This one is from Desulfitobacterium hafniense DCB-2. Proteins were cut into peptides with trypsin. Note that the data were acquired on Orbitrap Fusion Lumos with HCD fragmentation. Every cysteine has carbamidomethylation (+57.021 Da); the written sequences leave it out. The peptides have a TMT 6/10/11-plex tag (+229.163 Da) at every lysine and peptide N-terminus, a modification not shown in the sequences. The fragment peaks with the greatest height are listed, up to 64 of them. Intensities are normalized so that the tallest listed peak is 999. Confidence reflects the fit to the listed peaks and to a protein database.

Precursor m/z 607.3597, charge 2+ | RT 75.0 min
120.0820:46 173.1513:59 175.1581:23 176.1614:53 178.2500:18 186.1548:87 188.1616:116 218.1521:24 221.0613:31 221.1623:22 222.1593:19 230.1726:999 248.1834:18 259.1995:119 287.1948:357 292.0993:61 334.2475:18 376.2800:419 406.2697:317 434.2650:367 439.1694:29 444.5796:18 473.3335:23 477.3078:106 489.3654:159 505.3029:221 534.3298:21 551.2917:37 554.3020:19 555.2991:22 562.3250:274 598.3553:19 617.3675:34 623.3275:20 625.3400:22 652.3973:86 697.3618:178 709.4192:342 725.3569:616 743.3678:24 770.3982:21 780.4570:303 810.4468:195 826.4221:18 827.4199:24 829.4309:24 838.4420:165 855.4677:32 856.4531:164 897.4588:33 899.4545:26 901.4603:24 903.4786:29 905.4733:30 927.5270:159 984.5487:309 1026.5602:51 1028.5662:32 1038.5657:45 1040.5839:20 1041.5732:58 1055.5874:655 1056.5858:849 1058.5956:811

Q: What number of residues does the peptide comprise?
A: Number of residues: 7.

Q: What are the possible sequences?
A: GFAGM[Dioxidation]IK 0.90

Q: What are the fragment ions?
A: {"120.0820": "immonium F", "221.0613": "internal GM[Dioxidation]", "230.1726": "tag ion", "259.1995": "a1", "287.1948": "b1", "292.0993": "internal AGM[Dioxidation]", "376.2800": "y1", "406.2697": "a2", "434.2650": "b2", "439.1694": "internal FAGM[Dioxidation]", "477.3078": "a3", "489.3654": "y2", "505.3029": "b3", "534.3298": "a4", "562.3250": "b4", "598.3553": "precursor-H2O++", "652.3973": "y3", "697.3618": "a5", "709.4192": "y4", "725.3569": "b5", "780.4570": "y5", "810.4468": "a6", "838.4420": "b6", "927.5270": "y6"}

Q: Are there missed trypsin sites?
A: Zero missed sites.

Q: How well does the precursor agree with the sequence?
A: Error +8.7 ppm vs. calculated m/z 607.3544.